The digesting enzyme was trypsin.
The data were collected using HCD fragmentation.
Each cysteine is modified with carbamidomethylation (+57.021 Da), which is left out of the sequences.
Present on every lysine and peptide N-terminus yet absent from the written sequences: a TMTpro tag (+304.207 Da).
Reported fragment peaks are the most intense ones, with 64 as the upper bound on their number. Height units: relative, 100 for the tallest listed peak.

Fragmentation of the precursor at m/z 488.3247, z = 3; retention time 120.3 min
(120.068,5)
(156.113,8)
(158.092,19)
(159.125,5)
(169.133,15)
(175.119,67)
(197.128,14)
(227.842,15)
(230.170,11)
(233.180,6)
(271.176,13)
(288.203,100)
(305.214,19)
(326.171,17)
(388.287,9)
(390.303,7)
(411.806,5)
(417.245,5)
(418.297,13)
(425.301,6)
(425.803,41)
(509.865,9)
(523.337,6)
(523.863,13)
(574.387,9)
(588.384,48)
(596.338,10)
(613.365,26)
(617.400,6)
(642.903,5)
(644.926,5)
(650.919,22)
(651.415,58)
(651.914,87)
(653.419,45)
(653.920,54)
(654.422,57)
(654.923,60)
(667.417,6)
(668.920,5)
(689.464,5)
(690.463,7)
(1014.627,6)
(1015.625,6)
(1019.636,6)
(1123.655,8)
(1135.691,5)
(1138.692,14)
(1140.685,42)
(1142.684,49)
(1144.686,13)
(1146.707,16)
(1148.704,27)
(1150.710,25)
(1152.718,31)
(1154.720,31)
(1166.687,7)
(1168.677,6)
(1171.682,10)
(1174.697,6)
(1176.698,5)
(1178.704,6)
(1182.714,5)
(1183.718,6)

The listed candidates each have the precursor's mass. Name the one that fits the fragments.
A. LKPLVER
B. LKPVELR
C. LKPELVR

Candidate B: LKPVELR.

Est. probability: 98%
Peaks accounted for: 175.119 [y1]; 288.203 [y2]; 417.245 [y3]; 613.365 [y5]; 523.337 [y6(2+)]; 418.297 [b1]; 425.803 [b2(2+)]; 523.863 [b4(2+)]; 588.384 [b5(2+)]; 644.926 [b6(2+)]; 158.092 [y1-NH3]; 271.176 [y2-NH3]; 596.338 [y5-NH3]; 390.303 [a1]; 326.171 [internal PVE]; 305.214 [intact tag]